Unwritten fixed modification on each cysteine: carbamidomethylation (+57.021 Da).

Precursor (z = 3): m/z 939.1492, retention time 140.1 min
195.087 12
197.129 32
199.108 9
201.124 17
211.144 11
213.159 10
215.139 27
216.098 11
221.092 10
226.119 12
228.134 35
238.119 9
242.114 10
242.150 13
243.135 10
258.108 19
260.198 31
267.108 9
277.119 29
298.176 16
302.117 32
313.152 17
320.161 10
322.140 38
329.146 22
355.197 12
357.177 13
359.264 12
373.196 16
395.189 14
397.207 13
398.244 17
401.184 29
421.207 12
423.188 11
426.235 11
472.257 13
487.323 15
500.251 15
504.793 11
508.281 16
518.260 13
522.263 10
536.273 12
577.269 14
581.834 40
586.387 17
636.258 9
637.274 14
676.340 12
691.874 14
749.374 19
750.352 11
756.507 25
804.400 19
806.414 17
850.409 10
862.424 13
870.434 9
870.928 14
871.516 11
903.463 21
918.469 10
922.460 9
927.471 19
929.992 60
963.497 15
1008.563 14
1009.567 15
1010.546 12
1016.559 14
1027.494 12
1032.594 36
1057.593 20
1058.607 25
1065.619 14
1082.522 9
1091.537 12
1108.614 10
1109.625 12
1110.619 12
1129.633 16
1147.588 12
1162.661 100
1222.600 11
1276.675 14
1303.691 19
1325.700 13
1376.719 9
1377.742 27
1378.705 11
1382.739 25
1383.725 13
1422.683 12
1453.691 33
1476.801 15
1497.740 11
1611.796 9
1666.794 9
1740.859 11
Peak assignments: 197.129 -> b2-H2O; 215.139 -> b2; 260.198 -> y2; 298.176 -> b3-H2O; 320.161 -> int(GYV); 322.140 -> int(TGY); 329.146 -> int(QEA); 355.197 -> b4-H2O; 357.177 -> int(VQE); 359.264 -> y3; 421.207 -> int(TGYV); 423.188 -> int(TTGY); 487.323 -> y4; 504.793 -> y9^2; 518.260 -> b5-H2O; 536.273 -> b5; 577.269 -> int(PGHDGI); 581.834 -> y11^2; 586.387 -> y5; 691.874 -> y13^2; 756.507 -> y7; 870.434 -> y16^2; 871.516 -> y8; 918.469 -> y17-NH3^2; 963.497 -> b9; 1065.619 -> y10; 1082.522 -> y20-NH3^2; 1162.661 -> y11; 1325.700 -> y12; 1382.739 -> y13
Assignment: LTTGYVQEAIENNGYPGHDGIVQVLK
Posterior probability: 0.99
Mods: none
Share of listed intensity explained: 35%
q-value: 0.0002
Protein match: Probable replication factor A 73 kDa subunit (rpa-1, Q19537)
Protein's organism: Caenorhabditis elegans

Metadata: The study's record names Caenorhabditis elegans and Homo sapiens. Protease used: trypsin. Note that the data were acquired on Q Exactive HF with HCD fragmentation.